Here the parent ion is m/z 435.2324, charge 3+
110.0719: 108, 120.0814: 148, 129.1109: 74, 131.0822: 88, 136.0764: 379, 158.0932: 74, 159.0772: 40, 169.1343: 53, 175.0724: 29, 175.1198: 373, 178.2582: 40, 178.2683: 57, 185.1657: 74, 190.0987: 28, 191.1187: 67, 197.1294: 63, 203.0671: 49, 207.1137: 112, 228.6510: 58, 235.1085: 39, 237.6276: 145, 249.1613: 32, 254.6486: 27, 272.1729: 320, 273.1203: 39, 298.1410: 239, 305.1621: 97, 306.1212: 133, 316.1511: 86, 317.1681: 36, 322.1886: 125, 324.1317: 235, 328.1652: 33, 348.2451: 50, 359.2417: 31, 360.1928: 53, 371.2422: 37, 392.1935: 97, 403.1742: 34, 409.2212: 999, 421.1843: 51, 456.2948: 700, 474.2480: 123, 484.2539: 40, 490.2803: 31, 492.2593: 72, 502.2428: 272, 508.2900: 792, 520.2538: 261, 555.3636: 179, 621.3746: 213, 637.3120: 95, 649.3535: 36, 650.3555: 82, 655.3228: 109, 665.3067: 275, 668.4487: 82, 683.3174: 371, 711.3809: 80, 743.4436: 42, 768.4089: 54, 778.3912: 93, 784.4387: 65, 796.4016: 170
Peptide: EGHPVYLVSFR - almost certain, 99%
Mass error: +2.5 ppm | Bond coverage: 8 of 10 | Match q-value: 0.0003 | Observed mass: 1302.675 Da
What each peak is: 175.1198 -> y1; 322.1886 -> y2; 409.2212 -> y3; 508.2900 -> y4; 254.6486 -> y4++; 621.3746 -> y5; 784.4387 -> y6; 324.1317 -> b3; 421.1843 -> b4; 520.2538 -> b5; 683.3174 -> b6; 796.4016 -> b7; 158.0932 -> y1-NH3; 305.1621 -> y2-NH3; 392.1935 -> y3-NH3; 490.2803 -> y4-H2O; 306.1212 -> b3-H2O; 403.1742 -> b4-H2O; 502.2428 -> b5-H2O; 665.3067 -> b6-H2O; 778.3912 -> b7-H2O; 159.0772 -> a2; 492.2593 -> a5; 655.3228 -> a6; 768.4089 -> a7; 169.1343 -> int(PV-CO); 197.1294 -> int(PV); 207.1137 -> int(SF-CO); 235.1085 -> int(SF); 360.1928 -> int(PVY); 110.0719 -> imm(H); 120.0814 -> imm(F); 136.0764 -> imm(Y)
Another precursor seems to contribute: DSLVPLAR [z=2] - 203.0671 -> b2; 316.1511 -> b3; 359.2417 -> y3; 456.2948 -> y4; 555.3636 -> y5; 668.4487 -> y6

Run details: Material from Rhizobium etli CFN 42 was analysed. The enzyme used for digestion was trypsin. Mass spectrometer: LTQ. Fragmentation method: HCD.